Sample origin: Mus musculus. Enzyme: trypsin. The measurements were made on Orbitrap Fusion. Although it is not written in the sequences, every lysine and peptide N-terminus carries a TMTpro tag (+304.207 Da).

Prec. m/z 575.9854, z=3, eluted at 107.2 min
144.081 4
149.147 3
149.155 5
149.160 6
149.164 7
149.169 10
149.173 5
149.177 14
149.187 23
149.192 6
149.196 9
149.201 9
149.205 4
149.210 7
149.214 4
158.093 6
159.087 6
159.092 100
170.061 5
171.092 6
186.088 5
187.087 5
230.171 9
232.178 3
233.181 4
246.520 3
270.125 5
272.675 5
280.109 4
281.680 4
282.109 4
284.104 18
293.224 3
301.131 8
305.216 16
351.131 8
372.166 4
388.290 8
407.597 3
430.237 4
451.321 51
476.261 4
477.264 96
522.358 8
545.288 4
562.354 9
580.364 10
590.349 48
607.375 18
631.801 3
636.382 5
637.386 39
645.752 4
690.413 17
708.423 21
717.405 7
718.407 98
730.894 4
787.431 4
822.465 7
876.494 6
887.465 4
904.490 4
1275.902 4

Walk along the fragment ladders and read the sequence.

The precursor, m/z 575.9854 with charge state 3+, has neutral mass 1724.934 Da.

y ions read from the C-terminal end; the starting point is water plus a proton (19.018):
y1 451.321: +432.303 = K(+304.21)
y2 580.364: +129.043 = E
y3 637.386: +57.022 = G
y4 708.423: +71.037 = A
y5 822.465: +114.042 = N
What is left from the last y ion to MH+: 903.48 = an unassigned stretch

With a proton (1.007) as the starting point, the b ladder from the N-terminus reads:
b2 477.264: +476.257 = maybe D + G, after taking off the terminal +304.21; order not shown
b3 590.349: +113.085 = L/I
b4 718.407: +128.058 = Q
b5 904.490: +186.083 = W

So far the sequence reads [476.257 Da]LQWNAGEK, with masses in place of the unread parts. L = Leu or Ile.

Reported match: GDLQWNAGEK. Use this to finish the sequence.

476.257 = (tmtpro)-GD (calculated 476.256)
Its calculated mass is 1724.934 Da, and the precursor gives 1724.934.

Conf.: firm
Fragment ions: Imm-W 159.092, b4 718.407, b2 477.264, y1 451.321, b3 590.349, y3 637.386, y4 708.423, y4-H2O 690.413, intact tag 305.216, y2 580.364, a3 562.354, internal-WN 301.131, y5 822.465, a5 876.494, internal-NA-CO 158.093, internal-NA 186.088, b5 904.490, b5-NH3 887.465, y2-H2O 2+ 281.680, internal-WNA 372.166